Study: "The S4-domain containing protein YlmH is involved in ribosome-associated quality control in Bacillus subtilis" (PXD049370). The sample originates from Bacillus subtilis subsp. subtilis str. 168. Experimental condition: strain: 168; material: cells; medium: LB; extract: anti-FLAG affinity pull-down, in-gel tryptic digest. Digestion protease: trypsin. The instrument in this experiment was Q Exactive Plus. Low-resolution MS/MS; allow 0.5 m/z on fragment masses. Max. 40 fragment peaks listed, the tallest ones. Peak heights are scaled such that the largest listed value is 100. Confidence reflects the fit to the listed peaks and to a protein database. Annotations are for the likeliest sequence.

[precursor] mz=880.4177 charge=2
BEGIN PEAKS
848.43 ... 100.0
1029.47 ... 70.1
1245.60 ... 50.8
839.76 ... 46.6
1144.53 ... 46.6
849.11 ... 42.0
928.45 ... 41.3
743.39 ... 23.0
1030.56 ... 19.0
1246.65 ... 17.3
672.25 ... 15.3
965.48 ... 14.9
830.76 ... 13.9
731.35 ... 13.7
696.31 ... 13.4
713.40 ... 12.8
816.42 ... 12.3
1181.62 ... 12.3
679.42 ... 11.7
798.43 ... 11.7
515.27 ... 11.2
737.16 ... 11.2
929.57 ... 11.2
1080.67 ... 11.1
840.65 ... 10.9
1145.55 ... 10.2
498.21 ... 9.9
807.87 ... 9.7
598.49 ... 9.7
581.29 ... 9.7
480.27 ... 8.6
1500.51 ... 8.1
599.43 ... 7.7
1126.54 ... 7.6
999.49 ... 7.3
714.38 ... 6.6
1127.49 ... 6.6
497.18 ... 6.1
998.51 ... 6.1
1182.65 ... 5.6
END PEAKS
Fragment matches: 672.25 is y5; 743.39 is y6 +A; 928.45 is y8 +GQ; 1029.47 is y9 +T; 1144.53 is y10 +D; 1245.60 is y11 +T; 737.16 is y13^2 +NL; 515.27 is b5; 731.35 is b7 +TD; 1500.51 is b14; 1126.54 is y10-18; 497.18 is b5-18; 498.21 is b5-17; 713.40 is b7-18; 999.49 is b10-18; 929.57 is y8 13C; 1030.56 is y9 13C; 1145.55 is y10 13C; 1246.65 is y11 13C
Matches:
- GTENLTDTGQAM[Oxidation]QHIK | 99%
PTMs: oxidation on M12 | Calculated mass: 1758.8207 Da | Error: +0.1 ppm | Backbone bonds with an ion: 8 of 15 | Taxon: Bacillus subtilis | Precursor neutral mass: 1758.821 Da | Residues the ladder does not order: G1-E3, N4-L5, G9-Q10, M12-H14, I15-K16